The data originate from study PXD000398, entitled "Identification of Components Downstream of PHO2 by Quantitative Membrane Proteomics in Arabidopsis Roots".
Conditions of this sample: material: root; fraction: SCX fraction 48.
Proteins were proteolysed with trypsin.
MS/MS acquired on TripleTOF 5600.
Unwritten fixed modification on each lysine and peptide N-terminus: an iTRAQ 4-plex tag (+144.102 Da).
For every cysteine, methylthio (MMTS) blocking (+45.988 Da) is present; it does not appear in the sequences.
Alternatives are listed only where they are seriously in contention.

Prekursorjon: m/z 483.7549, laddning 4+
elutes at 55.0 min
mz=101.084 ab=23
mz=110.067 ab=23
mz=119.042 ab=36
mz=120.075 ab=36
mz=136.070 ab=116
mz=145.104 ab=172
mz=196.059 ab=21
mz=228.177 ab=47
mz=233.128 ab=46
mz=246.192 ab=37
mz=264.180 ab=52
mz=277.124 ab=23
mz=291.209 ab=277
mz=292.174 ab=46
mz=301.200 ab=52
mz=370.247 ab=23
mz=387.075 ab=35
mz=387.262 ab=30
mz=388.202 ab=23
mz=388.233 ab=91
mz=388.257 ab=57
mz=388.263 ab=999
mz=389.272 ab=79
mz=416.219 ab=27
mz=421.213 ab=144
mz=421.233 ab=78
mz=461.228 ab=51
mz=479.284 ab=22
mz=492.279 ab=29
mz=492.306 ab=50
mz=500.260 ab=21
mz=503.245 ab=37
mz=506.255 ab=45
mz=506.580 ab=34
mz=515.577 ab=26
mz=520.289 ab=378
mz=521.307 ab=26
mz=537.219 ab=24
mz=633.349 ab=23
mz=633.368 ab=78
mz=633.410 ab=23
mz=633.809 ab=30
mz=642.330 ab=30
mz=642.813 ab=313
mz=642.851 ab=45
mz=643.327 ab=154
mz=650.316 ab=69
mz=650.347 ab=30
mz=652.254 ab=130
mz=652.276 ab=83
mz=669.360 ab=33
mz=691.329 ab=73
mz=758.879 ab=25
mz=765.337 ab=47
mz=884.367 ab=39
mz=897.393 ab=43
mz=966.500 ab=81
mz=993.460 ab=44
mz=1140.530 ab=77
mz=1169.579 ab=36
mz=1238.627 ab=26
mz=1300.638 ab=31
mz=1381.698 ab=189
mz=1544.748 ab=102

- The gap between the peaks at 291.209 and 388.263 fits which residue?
  That is a gap of 97.054, so it matches proline (P) (residue mass 97.053).

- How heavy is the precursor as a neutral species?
  1930.990 Da. Working: subtract the proton mass 1.00728 from the m/z, then multiply by 4.

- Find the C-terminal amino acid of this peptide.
  It is lysine (K).

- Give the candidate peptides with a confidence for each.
  FEVLCDKDPYPK, confident

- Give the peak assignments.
  y(2) = 388.263, b(3) = 520.289, b(8)^2 = 642.813, y(1) = 291.209, b(9) = 1381.698, b(2) = 421.213, internal-CDKD = 652.254, b(10) = 1544.748, prec^2 = 966.500, b(4) = 633.368, b(9)^2 = 691.329, y(8)^2 = 650.316, a(1) = 264.180, b(1) = 292.174, b(6) = 897.393, b(7) = 1169.579, b(8)-H2O^2 = 633.809

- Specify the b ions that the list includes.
  b1, b2, b3, b4, b6, b7, b8, b9 and b10.

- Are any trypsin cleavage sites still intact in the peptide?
  Cleavage was missed after K7, for a total of 1.